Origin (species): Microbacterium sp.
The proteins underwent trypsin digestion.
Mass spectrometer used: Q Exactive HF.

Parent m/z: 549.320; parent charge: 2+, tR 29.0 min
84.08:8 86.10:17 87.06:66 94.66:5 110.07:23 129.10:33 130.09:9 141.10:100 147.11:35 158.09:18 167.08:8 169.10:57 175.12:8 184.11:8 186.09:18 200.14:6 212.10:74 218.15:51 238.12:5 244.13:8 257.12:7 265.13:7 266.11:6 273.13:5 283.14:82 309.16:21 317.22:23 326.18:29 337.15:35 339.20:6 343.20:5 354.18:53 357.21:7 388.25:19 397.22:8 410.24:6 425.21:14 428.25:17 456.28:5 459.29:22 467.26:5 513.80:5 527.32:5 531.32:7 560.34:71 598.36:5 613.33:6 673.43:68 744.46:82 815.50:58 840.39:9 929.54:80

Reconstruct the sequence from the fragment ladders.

For precursor m/z 549.320 and charge 2+: neutral mass 1096.625 Da.

Reading the y ions from the C-terminus, with water plus a proton (19.018) as the start:
y1 147.11: +128.09 = K
y2 218.15: +71.04 = A
y3 317.22: +99.07 = V
y4 388.25: +71.03 = A
y5 459.29: +71.04 = A
y6 560.34: +101.05 = T
y7 673.43: +113.09 = L/I
y8 744.46: +71.03 = A
y9 815.50: +71.04 = A
y10 929.54: +114.04 = N
What is left from the last y ion to MH+: 168.09 = a mass that would fit A + P

Starting from a proton (1.007), the b series reads from the N-terminus:
b2 169.10: +168.09 = a mass that would fit A + P
b3 283.14: +114.04 = N
b4 354.18: +71.04 = A
b5 425.21: +71.03 = A

Combined: [168.09]NAALTAAVAK. These steps give only the mass of each gap. Any L could be I.

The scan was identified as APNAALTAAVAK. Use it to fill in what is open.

Gap 168.09 -> AP (168.090)
Its calculated mass is 1096.624 Da, and the precursor gives 1096.625.

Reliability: 99%
Assigned peaks:
147.11  y1
218.15  y2
317.22  y3
388.25  y4
459.29  y5
560.34  y6
673.43  y7
744.46  y8
815.50  y9
929.54  y10
513.80  y11^2
169.10  b2
283.14  b3
354.18  b4
425.21  b5
129.10  y1-18
130.09  y1-17
200.14  y2-18
265.13  b3-18
266.11  b3-17
337.15  b4-17
141.10  a2
326.18  a4
397.22  a5
158.09  int. NA-28
184.11  int. PN-28
186.09  int. NA
212.10  int. PN
244.13  int. TAA
257.12  int. NAA
343.20  int. TAAV
357.21  int. AALT
84.08  immonium K-17
86.10  immonium L/I
87.06  immonium N